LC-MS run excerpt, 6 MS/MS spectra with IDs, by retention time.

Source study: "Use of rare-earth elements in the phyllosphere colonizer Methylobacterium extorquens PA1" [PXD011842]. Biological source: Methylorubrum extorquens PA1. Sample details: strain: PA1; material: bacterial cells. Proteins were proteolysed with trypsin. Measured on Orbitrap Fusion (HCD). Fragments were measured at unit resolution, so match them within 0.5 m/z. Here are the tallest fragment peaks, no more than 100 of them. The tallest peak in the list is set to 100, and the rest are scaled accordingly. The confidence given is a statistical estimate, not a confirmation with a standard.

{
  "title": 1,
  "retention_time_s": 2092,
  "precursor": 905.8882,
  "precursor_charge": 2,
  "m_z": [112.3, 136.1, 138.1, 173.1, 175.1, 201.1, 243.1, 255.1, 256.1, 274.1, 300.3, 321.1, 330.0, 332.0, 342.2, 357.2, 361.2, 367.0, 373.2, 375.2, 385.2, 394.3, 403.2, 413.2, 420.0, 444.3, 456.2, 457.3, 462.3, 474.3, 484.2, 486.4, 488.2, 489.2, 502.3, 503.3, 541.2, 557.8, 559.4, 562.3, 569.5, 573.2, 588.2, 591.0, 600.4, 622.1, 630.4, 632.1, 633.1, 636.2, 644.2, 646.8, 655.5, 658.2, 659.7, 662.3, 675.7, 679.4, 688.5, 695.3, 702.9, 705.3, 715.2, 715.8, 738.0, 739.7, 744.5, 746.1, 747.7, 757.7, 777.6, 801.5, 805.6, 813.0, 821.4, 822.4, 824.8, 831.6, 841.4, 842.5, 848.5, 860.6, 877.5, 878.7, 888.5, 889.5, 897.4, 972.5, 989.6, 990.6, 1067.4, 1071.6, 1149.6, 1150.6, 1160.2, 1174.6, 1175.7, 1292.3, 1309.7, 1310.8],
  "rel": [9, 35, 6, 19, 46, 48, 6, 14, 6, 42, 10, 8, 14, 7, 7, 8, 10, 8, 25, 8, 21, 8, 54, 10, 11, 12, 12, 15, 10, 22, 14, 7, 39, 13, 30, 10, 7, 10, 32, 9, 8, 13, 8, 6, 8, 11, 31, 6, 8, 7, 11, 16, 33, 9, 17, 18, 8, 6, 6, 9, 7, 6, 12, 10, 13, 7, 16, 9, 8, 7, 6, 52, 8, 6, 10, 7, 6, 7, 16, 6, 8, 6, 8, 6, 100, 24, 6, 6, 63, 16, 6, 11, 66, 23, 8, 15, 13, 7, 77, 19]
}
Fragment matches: 175.1 y(1); 274.1 y(2); 373.2 y(3); 488.2 y(4); 559.4 y(5); 630.4 y(6); 744.5 y(7); 801.5 y(8); 888.5 y(9); 989.6 y(10); 1149.6 y(11); 1309.7 y(12); 655.5 y(12)^2; 201.1 b(2); 403.2 b(4); 502.3 b(5); 662.3 b(6); 822.4 b(7); 1067.4 b(10); 972.5 y(10)-NH3; 385.2 b(4)-H2O; 484.2 b(5)-H2O; 644.2 b(6)-H2O; 173.1 a(2); 375.2 a(4); 474.3 a(5); 489.2 y(4) iso1; 503.3 b(5) iso1; 889.5 y(9) iso1; 990.6 y(10) iso1; 1150.6 y(11) iso1; 1310.8 y(12) iso1
Plausible peptides:
1. AESDVC(cam)C(cam)TSGNAADVVR	99%
Calculated monoisotopic mass: 1809.7622 Da | Precursor mass error: -0.2 ppm | Share of listed intensity explained: 61% | From protein: Quinolinate synthase (nadA, A0A2N9AQX7) | Protein positions: 156-172 | Protein's organism: Methylorubrum extorquens | Neutral mass: 1809.762 Da | Order not fixed by the main ion series: A1-E2, S3-D4

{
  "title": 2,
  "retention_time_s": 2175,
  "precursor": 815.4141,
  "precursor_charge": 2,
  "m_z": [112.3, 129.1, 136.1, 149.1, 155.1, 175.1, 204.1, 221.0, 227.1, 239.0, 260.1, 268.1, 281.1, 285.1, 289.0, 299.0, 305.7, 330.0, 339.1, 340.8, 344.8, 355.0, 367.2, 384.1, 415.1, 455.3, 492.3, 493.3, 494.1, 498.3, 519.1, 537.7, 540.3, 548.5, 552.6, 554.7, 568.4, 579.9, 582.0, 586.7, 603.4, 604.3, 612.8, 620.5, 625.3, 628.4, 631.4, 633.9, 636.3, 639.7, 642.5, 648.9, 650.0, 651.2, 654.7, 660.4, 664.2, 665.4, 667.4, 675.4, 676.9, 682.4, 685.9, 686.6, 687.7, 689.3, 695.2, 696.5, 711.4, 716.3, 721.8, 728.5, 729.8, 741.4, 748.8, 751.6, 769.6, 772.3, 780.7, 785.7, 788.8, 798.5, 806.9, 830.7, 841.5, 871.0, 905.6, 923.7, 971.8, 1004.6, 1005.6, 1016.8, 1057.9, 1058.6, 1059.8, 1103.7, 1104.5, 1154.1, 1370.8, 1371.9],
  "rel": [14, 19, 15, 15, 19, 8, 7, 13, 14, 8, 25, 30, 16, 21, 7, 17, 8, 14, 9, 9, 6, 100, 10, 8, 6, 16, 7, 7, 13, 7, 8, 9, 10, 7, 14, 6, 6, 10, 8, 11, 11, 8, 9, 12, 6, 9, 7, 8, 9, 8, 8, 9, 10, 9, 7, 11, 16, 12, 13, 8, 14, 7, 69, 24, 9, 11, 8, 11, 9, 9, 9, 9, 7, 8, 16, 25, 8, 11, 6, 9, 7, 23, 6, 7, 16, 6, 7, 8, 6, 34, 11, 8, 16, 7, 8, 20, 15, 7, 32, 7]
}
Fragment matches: 355.0 y(3); 492.3 y(4); 841.5 y(7); 1004.6 y(8); 1103.7 y(9); 552.6 y(9)^2; 1370.8 y(12); 685.9 y(12)^2; 260.1 b(2); 129.1 y(1)-H2O; 339.1 b(3)-H2O; 772.3 b(7)-NH3; 136.1 imm. Y; 1005.6 y(8) iso1; 1104.5 y(9) iso1; 1371.9 y(12) iso1
Plausible peptides:
1. MQPGIVYTTFHHAK	99%
Calculated monoisotopic mass: 1628.8133 Da | Precursor mass error: +0.2 ppm | Share of listed intensity explained: 32% | Neutral mass: 1628.814 Da | Order not fixed by the main ion series: M1-Q2, P3-I5, T8-F10, H12-K14

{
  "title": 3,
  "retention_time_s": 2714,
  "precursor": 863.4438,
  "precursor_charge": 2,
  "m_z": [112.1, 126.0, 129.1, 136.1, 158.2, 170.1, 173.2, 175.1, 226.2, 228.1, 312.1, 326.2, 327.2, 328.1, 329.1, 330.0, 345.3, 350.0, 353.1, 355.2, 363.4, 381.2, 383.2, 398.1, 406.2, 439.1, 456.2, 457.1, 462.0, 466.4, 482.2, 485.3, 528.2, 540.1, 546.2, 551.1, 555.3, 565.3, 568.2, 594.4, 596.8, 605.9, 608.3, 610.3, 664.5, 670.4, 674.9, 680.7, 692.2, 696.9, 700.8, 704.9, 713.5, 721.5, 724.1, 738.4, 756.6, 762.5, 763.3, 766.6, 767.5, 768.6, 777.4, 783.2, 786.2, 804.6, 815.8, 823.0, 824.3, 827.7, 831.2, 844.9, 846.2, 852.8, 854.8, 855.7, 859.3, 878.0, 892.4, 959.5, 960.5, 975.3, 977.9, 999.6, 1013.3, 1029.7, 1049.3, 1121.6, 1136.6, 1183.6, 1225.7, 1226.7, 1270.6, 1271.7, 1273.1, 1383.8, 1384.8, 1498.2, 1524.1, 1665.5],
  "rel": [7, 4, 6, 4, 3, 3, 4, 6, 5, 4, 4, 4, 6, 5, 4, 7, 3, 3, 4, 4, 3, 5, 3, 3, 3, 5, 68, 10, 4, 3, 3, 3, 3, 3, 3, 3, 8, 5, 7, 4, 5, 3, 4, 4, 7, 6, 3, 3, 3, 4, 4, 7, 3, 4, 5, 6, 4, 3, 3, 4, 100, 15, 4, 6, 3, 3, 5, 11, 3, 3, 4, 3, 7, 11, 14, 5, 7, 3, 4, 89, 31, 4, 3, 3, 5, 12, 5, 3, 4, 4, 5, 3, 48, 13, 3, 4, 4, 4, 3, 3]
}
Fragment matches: 175.1 y(1); 456.2 y(4); 670.4 y(6); 767.5 y(7); 1225.7 y(11); 345.3 b(4); 959.5 b(9); 1270.6 b(12); 1383.8 b(13); 228.1 y(2)-H2O; 326.2 y(3)-NH3; 327.2 b(4)-H2O; 854.8 parent-H2O^2; 457.1 y(4) iso1; 768.6 y(7) iso1; 960.5 b(9) iso1; 1226.7 y(11) iso1; 1271.7 b(12) iso1; 1384.8 b(13) iso1
Plausible peptides:
1. ASGERETLDPVDLPAR	99%
Calculated monoisotopic mass: 1724.8693 Da | Precursor mass error: +2.2 ppm | Share of listed intensity explained: 55% | From protein: Proline--tRNA ligase (proS, A9W1L5) | Protein positions: 422-437 | Protein's organism: Methylorubrum extorquens | Neutral mass: 1724.873 Da | Order not fixed by the main ion series: A1-E4, E6-D9, V11-D12, P14-A15

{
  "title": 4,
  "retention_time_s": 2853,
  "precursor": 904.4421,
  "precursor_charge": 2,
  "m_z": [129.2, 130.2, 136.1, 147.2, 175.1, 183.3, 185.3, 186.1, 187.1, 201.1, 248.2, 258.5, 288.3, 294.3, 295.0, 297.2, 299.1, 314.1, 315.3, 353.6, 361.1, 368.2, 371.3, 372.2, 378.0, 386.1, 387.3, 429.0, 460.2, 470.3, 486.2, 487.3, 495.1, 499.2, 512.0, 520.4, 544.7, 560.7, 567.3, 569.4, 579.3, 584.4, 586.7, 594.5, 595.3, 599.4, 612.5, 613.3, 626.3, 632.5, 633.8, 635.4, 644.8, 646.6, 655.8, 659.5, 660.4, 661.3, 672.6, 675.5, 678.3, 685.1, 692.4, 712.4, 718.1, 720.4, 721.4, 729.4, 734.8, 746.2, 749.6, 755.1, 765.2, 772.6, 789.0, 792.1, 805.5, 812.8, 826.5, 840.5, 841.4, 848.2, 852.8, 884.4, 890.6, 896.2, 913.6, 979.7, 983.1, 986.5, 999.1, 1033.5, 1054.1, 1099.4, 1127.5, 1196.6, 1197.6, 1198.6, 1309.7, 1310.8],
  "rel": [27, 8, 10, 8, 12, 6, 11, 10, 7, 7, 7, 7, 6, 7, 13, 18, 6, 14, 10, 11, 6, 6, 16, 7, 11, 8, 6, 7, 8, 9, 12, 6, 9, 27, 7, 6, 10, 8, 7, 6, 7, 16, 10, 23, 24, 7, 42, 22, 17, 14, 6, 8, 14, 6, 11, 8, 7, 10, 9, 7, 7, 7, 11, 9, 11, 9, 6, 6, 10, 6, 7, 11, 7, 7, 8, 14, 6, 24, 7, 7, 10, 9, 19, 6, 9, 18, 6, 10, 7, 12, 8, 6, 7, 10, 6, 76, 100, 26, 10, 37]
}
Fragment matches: 147.2 y(1); 248.2 y(2); 495.1 y(4); 626.3 y(5); 826.5 y(7); 986.5 y(8); 1099.4 y(9); 1196.6 y(10); 1309.7 y(11); 812.8 y(14)^2; 848.2 y(15)^2; 185.3 b(2); 314.1 b(3); 371.3 b(4); 499.2 b(5); 612.5 b(6); 129.2 y(1)-H2O; 594.5 b(6)-H2O; 692.4 b(7)-NH3; 805.5 b(8)-NH3; 584.4 a(6); 613.3 b(6) iso1
Plausible peptides:
1. LAEGKLPLC(cam)AEMC(cam)STK	99%
Calculated monoisotopic mass: 1806.8678 Da | Precursor mass error: +1.0 ppm | Share of listed intensity explained: 33% | From protein: Formate dehydrogenase (fdh3B, Q84FZ7) | Protein positions: 143-158 | Protein's organism: Methylorubrum extorquens | Neutral mass: 1806.870 Da | Order not fixed by the main ion series: A10-E11, C13-S14

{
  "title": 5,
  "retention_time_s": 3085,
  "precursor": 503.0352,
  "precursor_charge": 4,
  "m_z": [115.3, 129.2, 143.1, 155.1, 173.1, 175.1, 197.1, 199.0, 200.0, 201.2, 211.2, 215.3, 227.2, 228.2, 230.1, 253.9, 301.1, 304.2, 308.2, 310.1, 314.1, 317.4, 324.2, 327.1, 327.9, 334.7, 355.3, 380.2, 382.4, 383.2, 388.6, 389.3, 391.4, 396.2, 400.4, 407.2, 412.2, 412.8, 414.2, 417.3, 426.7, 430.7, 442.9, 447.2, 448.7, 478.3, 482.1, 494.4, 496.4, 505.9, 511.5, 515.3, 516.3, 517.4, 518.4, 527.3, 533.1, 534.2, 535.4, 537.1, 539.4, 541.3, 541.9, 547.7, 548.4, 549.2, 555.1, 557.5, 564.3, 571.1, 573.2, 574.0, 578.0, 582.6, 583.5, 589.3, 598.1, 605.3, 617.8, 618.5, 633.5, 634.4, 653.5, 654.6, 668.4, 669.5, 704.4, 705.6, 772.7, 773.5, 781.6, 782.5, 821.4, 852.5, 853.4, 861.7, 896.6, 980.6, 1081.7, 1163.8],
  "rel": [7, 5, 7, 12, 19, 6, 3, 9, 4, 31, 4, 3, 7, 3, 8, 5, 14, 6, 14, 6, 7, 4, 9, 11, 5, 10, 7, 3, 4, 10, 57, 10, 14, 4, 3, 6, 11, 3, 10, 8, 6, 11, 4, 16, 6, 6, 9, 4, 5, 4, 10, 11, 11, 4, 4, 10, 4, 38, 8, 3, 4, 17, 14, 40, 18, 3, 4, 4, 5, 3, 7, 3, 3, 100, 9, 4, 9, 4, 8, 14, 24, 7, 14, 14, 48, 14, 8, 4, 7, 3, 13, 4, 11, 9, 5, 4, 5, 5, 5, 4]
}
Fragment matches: 175.1 y(1); 304.2 y(2); 417.3 y(3); 516.3 y(4); 653.5 y(5); 781.6 y(6); 391.4 y(6)^2; 896.6 y(7); 534.2 y(9)^2; 1163.8 y(10); 582.6 y(10)^2; 388.6 y(10)^3; 617.8 y(11)^2; 772.7 y(14)^2; 821.4 y(15)^2; 547.7 y(15)^3; 143.1 b(2); 548.4 b(12)-H2O^2; 517.4 y(4) iso1; 782.5 y(6) iso1
Plausible peptides:
1. AAPEPPLVAPGLDKHVIER	99%
Calculated monoisotopic mass: 2008.1106 Da | Precursor mass error: +0.6 ppm | Share of listed intensity explained: 37% | From protein: UPF0104 family protein (BK022_07340, A0A1S1P6C8) | Protein positions: 325-343 | Protein's organism: Methylorubrum extorquens | Neutral mass: 2008.112 Da | Order not fixed by the main ion series: P3-E4, P6-V8, G11-L12

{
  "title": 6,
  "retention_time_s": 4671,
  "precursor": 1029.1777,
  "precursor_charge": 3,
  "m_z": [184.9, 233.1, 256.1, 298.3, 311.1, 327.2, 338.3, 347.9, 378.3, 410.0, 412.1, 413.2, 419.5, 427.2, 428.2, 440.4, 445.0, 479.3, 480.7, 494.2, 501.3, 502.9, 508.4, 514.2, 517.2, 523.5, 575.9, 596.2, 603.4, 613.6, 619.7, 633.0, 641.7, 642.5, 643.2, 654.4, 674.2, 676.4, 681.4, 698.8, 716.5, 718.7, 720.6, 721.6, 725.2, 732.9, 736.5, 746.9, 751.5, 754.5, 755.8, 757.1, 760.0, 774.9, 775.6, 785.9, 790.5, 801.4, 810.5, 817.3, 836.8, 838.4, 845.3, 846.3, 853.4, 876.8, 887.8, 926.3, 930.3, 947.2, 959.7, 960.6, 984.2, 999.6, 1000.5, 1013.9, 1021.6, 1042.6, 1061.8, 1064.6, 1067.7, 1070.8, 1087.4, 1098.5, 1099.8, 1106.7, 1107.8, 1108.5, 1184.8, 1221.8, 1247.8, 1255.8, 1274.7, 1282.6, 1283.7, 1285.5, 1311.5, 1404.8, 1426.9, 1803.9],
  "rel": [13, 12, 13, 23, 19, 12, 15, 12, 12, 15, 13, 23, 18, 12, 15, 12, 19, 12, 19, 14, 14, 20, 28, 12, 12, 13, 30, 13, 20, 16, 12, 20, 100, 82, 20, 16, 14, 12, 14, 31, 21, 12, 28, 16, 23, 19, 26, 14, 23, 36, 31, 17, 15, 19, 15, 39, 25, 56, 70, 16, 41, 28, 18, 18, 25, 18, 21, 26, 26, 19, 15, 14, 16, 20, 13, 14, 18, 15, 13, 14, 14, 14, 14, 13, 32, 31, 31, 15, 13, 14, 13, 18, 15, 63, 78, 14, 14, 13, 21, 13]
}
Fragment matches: 338.3 y(2); 508.4 y(4); 853.4 y(7); 1098.5 y(10); 1282.6 y(12); 698.8 y(13)^2; 603.4 b(6); 674.2 b(7); 959.7 b(9); 1106.7 b(10); 1274.7 b(12); 760.0 b(14)^2; 810.5 b(15)^2; 846.3 b(16)^2; 1803.9 b(17); 801.4 b(15)-H2O^2
Plausible peptides:
1. YALAALAERFPAEDTAIPSGTSSEEAVYR	99%
Calculated monoisotopic mass: 3084.5040 Da | Precursor mass error: +2.4 ppm | Share of listed intensity explained: 20% | From protein: histidine kinase (KEC54_22770, A0AAX3WCC5) | Protein positions: 70-98 | Protein's organism: Methylorubrum extorquens | Neutral mass: 3084.511 Da | Order not fixed by the main ion series: Y1-L6, E8-R9, P11-A12, E13-D14, P18-S19, G20-S22, S23-E25, A26-V27, Y28-R29